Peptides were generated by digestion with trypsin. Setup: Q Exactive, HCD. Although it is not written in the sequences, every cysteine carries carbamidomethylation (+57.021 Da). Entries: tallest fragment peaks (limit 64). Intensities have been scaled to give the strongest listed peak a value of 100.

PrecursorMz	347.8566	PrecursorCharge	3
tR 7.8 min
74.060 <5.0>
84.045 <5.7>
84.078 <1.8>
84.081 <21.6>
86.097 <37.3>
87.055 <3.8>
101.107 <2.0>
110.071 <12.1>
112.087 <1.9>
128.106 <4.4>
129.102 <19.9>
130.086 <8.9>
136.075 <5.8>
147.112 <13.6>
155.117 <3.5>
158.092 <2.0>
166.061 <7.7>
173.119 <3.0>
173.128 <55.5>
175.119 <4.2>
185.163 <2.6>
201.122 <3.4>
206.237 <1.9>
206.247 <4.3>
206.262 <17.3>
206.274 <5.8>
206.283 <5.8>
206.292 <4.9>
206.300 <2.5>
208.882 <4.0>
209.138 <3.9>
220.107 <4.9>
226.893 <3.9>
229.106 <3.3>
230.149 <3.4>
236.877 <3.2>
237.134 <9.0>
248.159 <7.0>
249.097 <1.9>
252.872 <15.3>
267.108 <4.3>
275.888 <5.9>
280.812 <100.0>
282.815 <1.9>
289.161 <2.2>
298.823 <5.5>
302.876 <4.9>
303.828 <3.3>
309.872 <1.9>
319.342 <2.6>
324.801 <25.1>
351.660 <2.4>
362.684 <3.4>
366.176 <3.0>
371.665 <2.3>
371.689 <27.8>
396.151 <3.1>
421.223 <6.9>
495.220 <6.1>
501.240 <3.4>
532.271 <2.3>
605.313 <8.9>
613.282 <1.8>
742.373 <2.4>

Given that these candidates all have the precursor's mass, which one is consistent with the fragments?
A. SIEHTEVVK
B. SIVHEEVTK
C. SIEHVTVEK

Which one? B, SIVHEEVTK. Matching the b and y ions to the spectrum gives 5 for A, 8 for B and 4 for C.

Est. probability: 0.99
Explained peaks: [(147.112, "y1"), (74.060, "y1^2+"), (248.159, "y2"), (605.313, "y5"), (742.373, "y6"), (371.689, "y6^2+"), (421.223, "y7^2+"), (201.122, "b2"), (129.102, "y1-H2O"), (130.086, "y1-NH3"), (230.149, "y2-H2O"), (362.684, "y6-H2O^2+"), (173.128, "a2"), (366.176, "int(VHE)"), (396.151, "int(HEE)"), (495.220, "int(VHEE)"), (84.045, "E-H2O immonium"), (84.081, "K-NH3 immonium"), (86.097, "L/I immonium"), (101.107, "K immonium"), (110.071, "H immonium")]